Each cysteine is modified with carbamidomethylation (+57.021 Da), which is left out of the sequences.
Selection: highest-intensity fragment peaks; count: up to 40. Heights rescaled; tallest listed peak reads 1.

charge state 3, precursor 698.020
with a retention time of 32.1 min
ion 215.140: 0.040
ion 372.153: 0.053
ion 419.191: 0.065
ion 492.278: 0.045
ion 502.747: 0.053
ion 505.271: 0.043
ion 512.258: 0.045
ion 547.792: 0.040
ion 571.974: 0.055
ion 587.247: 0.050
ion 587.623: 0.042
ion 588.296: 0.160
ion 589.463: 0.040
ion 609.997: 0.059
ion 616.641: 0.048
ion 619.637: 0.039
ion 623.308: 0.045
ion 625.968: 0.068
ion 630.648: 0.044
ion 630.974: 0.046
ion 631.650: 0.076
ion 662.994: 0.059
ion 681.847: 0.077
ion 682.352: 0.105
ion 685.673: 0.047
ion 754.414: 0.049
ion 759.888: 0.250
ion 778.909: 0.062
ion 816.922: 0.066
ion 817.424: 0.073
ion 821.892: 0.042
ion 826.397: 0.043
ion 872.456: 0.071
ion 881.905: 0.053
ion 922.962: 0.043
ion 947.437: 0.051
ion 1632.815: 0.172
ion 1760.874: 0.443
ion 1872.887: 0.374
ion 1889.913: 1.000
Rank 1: unknown
Neutral mass: 2091.038 Da

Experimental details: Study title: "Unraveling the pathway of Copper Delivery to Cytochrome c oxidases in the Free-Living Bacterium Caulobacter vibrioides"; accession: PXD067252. The sample originates from Caulobacter vibrioides NA1000. Sample conditions: strain: NA1000; material: whole cells. The digesting enzyme was trypsin. Instrument for these spectra: timsTOF Pro.